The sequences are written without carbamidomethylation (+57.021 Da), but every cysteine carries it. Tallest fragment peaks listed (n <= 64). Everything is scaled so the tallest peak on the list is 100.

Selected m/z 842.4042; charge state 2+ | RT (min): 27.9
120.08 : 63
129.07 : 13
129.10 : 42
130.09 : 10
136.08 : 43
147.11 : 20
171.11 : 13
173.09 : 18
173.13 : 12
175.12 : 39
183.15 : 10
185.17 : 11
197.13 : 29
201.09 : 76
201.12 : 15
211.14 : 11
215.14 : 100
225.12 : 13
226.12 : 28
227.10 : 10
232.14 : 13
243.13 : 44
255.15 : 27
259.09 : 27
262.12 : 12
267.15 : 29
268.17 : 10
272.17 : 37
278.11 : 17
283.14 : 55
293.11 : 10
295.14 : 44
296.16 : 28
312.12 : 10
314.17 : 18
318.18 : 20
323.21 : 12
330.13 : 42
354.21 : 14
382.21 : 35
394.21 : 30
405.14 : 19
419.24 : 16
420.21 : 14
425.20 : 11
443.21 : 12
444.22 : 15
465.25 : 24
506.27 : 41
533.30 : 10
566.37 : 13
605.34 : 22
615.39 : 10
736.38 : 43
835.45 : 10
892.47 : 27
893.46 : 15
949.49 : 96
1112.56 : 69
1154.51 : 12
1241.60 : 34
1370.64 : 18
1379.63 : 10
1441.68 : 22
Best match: EIAEEYGGVMVSFPR
Certainty: 99%
PTMs: none; Elemental formula: C75H114N18O24S; Intensity explained: 62%; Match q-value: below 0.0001; From protein: Vigilin (HDLBP, Q00341); Residues: 825-839; Taxon: Homo sapiens; Observed mass: 1682.794 Da; Order not shown by the fragments: E1-I2
Fragment assignments:
175.12  y1 +R
272.17  y2 +P
419.24  y3 +F
506.27  y4 +S
605.34  y5 +V
736.38  y6 +M
835.45  y7 +V
892.47  y8 +G
949.49  y9 +G
1112.56  y10 +Y
1241.60  y11 +E
1370.64  y12 +E
1441.68  y13 +A
243.13  b2 +EI
314.17  b3 +A
443.21  b4 +E
255.15  y2-NH3
225.12  b2-H2O
296.16  b3-H2O
425.20  b4-H2O
215.14  a2
173.09  internal AE-CO
201.09  internal AE
259.09  internal EE
278.11  internal YGG
293.11  internal EY
312.12  internal AEE-H2O
330.13  internal AEE
120.08  imm. F
136.08  imm. Y
Likely also present: FFVAVPGQVISPQSSSSGTDLTGDK (3+), giving y1 147.11, b2 295.14, b3 394.21, y4 420.21, b4 465.25, y5 533.30, y14 1379.63

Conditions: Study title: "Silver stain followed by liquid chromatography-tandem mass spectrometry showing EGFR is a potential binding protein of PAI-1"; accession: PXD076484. Sample species: Homo sapiens. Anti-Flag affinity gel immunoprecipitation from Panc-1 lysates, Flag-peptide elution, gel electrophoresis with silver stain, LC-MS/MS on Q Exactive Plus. Experimental condition: strain: Panc-1; material: pancreatic ductal adenocarcinoma cells; treatment: pull-down with bait Flag-PAI-1; extract: anti-Flag immunoprecipitate. Protein cleavage by trypsin. MS instrument: Q Exactive Plus | fragmentation: HCD.